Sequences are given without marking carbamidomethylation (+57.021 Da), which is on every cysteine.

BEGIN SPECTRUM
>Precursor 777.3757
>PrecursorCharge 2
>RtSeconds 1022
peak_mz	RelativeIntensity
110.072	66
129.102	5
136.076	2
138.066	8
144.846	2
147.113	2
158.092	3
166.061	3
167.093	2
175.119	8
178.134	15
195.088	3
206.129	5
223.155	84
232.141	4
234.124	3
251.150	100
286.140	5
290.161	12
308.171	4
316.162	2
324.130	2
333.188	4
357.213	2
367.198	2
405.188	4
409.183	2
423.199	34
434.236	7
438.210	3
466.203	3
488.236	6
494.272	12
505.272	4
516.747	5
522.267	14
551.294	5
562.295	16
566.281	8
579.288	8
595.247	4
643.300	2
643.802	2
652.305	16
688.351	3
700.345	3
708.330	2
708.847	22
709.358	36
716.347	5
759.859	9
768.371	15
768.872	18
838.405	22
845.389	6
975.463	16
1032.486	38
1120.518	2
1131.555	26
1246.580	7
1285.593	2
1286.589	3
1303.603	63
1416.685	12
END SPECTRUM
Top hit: HLGDVGHEFGATTGR
Assignment confidence: high, 99%
Could also be: none in contention
Modifications: none
Elemental formula: C66H100N22O22
Mass error: -0.9 ppm
Share of listed intensity explained: 91%
Cleavages seen: 14 of 14
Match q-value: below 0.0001
Protein: Adenylosuccinate synthetase (purA, B6EMQ2)
Order not shown by the fragments: none
Interpreted peaks: 110.072 is Imm-H; 158.092 is y_1-NH3; 167.093 is internal GH-CO; 175.119 is y_1; 195.088 is internal GH; 223.155 is a_2; 232.141 is y_2; 251.150 is b_2; 286.140 is internal LGD; 290.161 is b_3-H2O; 308.171 is b_3; 316.162 is y_3-NH3; 324.130 is internal GHE; 333.188 is y_3; 405.188 is b_4-H2O; 409.183 is internal DVGH; 423.199 is b_4; 434.236 is y_4; 488.236 is y_9 2+; 494.272 is a_5; 505.272 is y_5; 516.747 is y_10 2+; 522.267 is b_5; 551.294 is a_6; 562.295 is y_6; 566.281 is y_11 2+; 579.288 is b_6; 643.300 is y_13-H2O 2+; 643.802 is y_13-H2O 2+ 13C; 652.305 is y_13 2+; 688.351 is a_7; 708.847 is y_14 2+; 709.358 is y_7; 716.347 is b_7; 768.371 is p-H2O 2+; 768.872 is p-H2O 2+ 13C; 838.405 is y_8; 845.389 is b_8; 975.463 is y_9; 1032.486 is y_10; 1120.518 is b_11; 1131.555 is y_11; 1246.580 is y_12; 1285.593 is y_13-H2O; 1286.589 is y_13-H2O 13C; 1303.603 is y_13; 1416.685 is y_14

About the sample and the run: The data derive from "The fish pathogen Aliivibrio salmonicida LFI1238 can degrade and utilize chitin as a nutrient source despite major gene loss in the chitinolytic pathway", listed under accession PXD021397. The specimen is from Aliivibrio salmonicida LFI1238. The sample: strain: LFI1238; medium: minimal medium with 1% beta-chitin as sole carbon source; time: mid-exponential phase. Enzyme used for proteolysis: trypsin. The peptide ions were fragmented by HCD; the mass spectrometer was Q Exactive.